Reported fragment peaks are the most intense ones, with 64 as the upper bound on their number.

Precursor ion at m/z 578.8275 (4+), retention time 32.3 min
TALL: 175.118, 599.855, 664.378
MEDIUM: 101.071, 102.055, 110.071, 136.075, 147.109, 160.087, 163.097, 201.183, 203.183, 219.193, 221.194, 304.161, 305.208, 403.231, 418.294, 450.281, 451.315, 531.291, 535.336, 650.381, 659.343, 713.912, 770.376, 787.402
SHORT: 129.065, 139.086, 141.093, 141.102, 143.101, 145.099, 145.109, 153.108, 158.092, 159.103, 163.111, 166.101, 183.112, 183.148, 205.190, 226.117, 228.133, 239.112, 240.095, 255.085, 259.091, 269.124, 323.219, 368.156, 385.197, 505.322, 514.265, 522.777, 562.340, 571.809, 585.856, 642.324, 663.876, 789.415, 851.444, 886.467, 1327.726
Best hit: [iTRAQ8plex]-ILRPDLGEEVVQQQVER [99%]
Formula: C93[13C]7H170N29[15N]O32
Precursor mass error: +0.3 ppm
Share of listed intensity explained: 51%
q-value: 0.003
Neutral mass: 2311.281 Da
Residues whose order the peaks leave open: L2-D5, L6-G7
Identified fragments:
- 101.071: imm(Q)
- 102.055: imm(E)
- 158.092: y_1-NH3
- 175.118: y_1
- 228.133: int. VQ
- 259.091: int. EE
- 304.161: y_2
- 385.197: y_6-H2O++
- 403.231: y_3
- 418.294: b_1
- 450.281: b_5++
- 514.265: y_4-NH3
- 531.291: y_4
- 535.336: b_7++
- 599.855: b_8++
- 642.324: y_5-NH3
- 659.343: y_5
- 664.378: b_9++
- 713.912: b_10++
- 770.376: y_6-NH3
- 787.402: y_6
- 886.467: y_7
- 1327.726: b_9

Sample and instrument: The sample originates from Microcystis aeruginosa. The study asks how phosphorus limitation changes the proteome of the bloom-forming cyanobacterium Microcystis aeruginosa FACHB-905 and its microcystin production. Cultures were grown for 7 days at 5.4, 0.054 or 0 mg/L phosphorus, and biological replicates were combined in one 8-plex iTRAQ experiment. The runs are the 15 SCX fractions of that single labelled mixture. Recorded for this sample: strain: FACHB-905; material: cells; medium: BG-11 with varied phosphorus; time: 7 days; mixed conditions: phosphorus 5.4 mg/L (2 replicates), 0.054 mg/L (3 replicates), 0 mg/L (3 replicates); fraction: SCX fraction 10. Digest: trypsin. Which instrument and fragmentation? Q Exactive HF and HCD.